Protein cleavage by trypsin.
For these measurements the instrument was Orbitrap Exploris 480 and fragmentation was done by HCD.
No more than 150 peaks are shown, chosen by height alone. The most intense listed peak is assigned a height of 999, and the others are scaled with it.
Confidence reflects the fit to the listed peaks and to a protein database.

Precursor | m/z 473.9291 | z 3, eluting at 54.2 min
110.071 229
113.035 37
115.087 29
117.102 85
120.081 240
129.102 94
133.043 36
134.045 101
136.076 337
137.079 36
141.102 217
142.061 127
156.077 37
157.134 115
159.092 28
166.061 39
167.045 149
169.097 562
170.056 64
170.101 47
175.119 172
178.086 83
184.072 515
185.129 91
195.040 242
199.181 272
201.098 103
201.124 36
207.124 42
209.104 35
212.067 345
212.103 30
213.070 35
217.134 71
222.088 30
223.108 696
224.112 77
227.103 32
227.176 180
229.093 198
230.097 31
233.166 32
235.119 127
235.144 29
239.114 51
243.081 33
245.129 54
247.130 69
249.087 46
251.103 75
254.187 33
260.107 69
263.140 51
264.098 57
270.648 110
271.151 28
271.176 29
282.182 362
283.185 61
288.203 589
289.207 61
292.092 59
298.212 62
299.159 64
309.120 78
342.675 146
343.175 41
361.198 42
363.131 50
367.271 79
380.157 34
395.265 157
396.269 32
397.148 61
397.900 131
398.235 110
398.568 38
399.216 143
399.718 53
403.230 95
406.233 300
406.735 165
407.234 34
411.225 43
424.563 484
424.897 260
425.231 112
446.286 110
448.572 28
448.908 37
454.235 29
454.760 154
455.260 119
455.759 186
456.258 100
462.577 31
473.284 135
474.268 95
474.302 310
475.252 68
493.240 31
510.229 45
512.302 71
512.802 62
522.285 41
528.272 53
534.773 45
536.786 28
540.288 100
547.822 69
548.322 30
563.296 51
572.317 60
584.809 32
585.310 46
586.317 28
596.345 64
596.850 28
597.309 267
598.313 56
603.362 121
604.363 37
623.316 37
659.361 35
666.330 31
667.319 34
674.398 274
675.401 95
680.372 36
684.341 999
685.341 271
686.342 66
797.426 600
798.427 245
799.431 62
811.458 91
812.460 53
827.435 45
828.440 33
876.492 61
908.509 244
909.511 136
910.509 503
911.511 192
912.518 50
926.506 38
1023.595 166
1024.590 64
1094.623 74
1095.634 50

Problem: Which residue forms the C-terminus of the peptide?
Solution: It is arginine (R).

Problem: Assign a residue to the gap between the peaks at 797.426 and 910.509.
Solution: Observed difference: 113.083. Matching residue: leucine or isoleucine (L/I). Residue mass: 113.084.

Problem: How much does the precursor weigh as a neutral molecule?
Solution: Mass (neutral) 1418.765 Da, computed as (m/z − 1.00728) × 3.

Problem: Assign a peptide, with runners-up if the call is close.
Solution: NNPAILISGHDLR, confident, 99%

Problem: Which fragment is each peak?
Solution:
m/z 175.119: y1
m/z 288.203: y2
m/z 403.230: y3
m/z 540.288: y4
m/z 270.648: y4++
m/z 597.309: y5
m/z 299.159: y5++
m/z 684.341: y6
m/z 342.675: y6++
m/z 797.426: y7
m/z 399.216: y7++
m/z 910.509: y8
m/z 455.759: y8++
m/z 1023.595: y9
m/z 512.302: y9++
m/z 1094.623: y10
m/z 547.822: y10++
m/z 596.345: y11++
m/z 397.900: y11+++
m/z 229.093: b2
m/z 271.176: y2-NH3
m/z 666.330: y6-H2O
m/z 667.319: y6-NH3
m/z 212.067: b2-NH3
m/z 309.120: b3-NH3
m/z 380.157: b4-NH3
m/z 493.240: b5-NH3
m/z 201.098: a2
m/z 282.182: int PAI
m/z 298.212: int AIL
m/z 395.265: int PAIL
m/z 397.148: int SGHD
m/z 110.071: immonium H
m/z 213.070: b2-NH3 isotope
m/z 230.097: b2 isotope
m/z 271.151: y4++ isotope
m/z 283.185: int PAI isotope
m/z 289.207: y2 isotope
m/z 343.175: y6++ isotope
m/z 396.269: int PAIL isotope
m/z 398.235: y11+++ isotope
m/z 398.568: y11+++ 2nd isotope
m/z 399.718: y7++ isotope
m/z 456.258: y8++ isotope
m/z 512.802: y9++ isotope
m/z 548.322: y10++ isotope
m/z 596.850: y11++ isotope
m/z 598.313: y5 isotope
m/z 685.341: y6 isotope
m/z 686.342: y6 2nd isotope
m/z 798.427: y7 isotope
m/z 799.431: y7 2nd isotope
m/z 911.511: y8 isotope
m/z 912.518: y8 2nd isotope
m/z 1024.590: y9 isotope
m/z 1095.634: y10 isotope